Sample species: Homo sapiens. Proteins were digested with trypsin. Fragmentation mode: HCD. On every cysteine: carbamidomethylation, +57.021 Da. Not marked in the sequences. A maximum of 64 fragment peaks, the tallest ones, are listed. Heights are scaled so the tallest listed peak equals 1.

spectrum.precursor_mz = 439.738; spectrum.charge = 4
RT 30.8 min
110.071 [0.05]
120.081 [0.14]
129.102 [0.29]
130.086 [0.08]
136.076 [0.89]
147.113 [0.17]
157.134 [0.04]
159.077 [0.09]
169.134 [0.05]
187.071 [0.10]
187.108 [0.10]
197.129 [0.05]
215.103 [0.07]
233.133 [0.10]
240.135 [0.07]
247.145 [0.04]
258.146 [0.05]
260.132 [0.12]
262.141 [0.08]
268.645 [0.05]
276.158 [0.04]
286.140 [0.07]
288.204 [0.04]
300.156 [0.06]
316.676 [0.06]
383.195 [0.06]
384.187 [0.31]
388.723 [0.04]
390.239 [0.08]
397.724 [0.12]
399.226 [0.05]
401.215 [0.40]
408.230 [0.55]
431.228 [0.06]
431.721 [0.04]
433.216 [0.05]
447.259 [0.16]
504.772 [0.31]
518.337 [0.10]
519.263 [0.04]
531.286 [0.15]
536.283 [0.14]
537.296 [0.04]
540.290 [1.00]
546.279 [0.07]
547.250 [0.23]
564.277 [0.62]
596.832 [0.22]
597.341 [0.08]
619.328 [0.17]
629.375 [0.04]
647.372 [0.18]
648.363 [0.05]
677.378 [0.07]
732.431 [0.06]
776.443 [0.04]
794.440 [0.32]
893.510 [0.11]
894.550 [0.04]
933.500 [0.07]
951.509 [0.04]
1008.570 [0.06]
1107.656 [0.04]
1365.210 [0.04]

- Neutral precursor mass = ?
  1754.923 Da, calculated as (m/z − 1.00728) × 4.

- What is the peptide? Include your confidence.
  KGTNYLADVFEKKDK (confidence 0.99)

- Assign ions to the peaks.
  immonium F: 120.081
y1-H2O: 129.102
y1-NH3: 130.086
immonium Y: 136.076
y1: 147.113
int GT: 159.077
int AD: 187.071
y3-NH3^2: 187.108
int DV: 215.103
int EK-H2O: 240.135
int VF: 247.145
int EK: 258.146
y2: 262.141
int ADV: 286.140
int LAD: 300.156
b4-NH3: 384.187
y6-H2O^2: 388.723
y3: 390.239
y6^2: 397.724
int LADV: 399.226
b4: 401.215
y7^2: 447.259
y8^2: 504.772
y9-H2O^2: 531.286
a5: 536.283
y9^2: 540.290
b10-H2O^2: 546.279
b5-NH3: 547.250
b5: 564.277
y10^2: 596.832
y5: 647.372
y6: 794.440
y7: 893.510